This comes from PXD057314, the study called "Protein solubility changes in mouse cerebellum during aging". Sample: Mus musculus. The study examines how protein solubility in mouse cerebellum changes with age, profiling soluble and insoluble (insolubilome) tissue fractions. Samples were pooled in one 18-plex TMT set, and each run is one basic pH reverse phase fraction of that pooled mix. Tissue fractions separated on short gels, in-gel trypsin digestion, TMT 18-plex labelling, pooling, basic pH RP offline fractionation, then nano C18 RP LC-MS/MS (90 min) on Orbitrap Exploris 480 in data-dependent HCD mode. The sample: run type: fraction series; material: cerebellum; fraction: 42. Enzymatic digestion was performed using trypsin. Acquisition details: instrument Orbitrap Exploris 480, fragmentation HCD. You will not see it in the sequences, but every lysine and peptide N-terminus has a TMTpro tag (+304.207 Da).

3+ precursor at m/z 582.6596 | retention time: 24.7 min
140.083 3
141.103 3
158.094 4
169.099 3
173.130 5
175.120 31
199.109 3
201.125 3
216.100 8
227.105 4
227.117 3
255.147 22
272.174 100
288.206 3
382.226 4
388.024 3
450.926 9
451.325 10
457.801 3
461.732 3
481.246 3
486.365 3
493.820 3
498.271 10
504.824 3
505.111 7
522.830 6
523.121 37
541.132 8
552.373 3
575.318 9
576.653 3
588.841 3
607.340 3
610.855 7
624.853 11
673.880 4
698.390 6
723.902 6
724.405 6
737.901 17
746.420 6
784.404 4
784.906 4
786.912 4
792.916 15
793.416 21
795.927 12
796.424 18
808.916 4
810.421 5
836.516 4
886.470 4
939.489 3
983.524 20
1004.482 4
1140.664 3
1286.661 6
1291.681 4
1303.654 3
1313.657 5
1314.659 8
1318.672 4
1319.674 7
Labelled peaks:
y1-NH3+: 158.094
internal TV-CO: 173.130
y1+: 175.120
internal PT: 199.109
internal TV: 201.125
internal PE: 227.105
y2-NH3+: 255.147
y2+: 272.174
b4++: 382.226
y4-NH3+: 481.246
y4+: 498.271
b8++: 575.318
precursor-H2O+++: 576.653
b3+: 607.340
b9++: 624.853
y6+: 698.390
b11++: 737.901
b4-NH3+: 746.420
y8+: 886.470
y9+: 983.524
Interpretation: TNSRPTSTVPEPR (0.99)
Chemical formula: C67[13C]7H125N21[15N]2O25 | Matched intensity: 48% | Bonds covered: 8 of 12 | Protein: B cell CLL/lymphoma 7C (Bcl7c, A0A0U1RNX8) | Organism: Mus musculus | Neutral mass: 1744.957 Da | Order not shown by the fragments: T1-S3, T6-S7, P10-E11